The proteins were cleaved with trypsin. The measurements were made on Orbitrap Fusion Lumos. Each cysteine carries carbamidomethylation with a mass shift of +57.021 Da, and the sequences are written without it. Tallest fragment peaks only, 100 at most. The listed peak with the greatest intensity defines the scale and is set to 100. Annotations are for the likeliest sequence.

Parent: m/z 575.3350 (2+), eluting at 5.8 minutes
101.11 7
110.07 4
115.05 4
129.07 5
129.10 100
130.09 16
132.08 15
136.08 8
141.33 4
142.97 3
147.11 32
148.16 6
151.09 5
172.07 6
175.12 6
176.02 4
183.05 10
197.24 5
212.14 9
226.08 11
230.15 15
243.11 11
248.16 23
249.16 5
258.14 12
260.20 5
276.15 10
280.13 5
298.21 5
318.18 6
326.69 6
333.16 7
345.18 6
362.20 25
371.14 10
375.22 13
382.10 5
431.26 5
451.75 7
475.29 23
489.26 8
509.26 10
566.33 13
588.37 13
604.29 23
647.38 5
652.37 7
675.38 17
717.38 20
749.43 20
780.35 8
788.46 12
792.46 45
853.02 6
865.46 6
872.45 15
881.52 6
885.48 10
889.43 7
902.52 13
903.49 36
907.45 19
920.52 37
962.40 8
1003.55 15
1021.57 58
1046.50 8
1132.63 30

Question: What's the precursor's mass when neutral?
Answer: Computed: 1148.655 Da. Method: (m/z − 1.00728) × 2.

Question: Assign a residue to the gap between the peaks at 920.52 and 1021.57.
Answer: The peaks are 101.05 apart, matching threonine (T) with residue mass 101.05.

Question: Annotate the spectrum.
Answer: 147.11 (y1); 248.16 (y2); 362.20 (y3); 475.29 (y4); 588.37 (y5); 792.46 (y7); 920.52 (y8); 1021.57 (y9); 230.15 (b2); 675.38 (b6); 788.46 (b7); 902.52 (b8); 451.75 (b8(2+)); 1003.55 (b9); 129.10 (y1-H2O); 130.09 (y1-NH3); 345.18 (y3-NH3); 903.49 (y8-NH3); 212.14 (b2-H2O); 885.48 (b8-NH3); 101.11 (a1); 566.33 (precursor-H2O(2+)); 318.18 (int GFI); 333.16 (int QGF); 431.26 (int GFIL)

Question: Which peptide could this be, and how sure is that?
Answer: KTQGFILNTK
Match confidence: very strong

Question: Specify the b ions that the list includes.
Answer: b2, b6, b7, b8 and b9.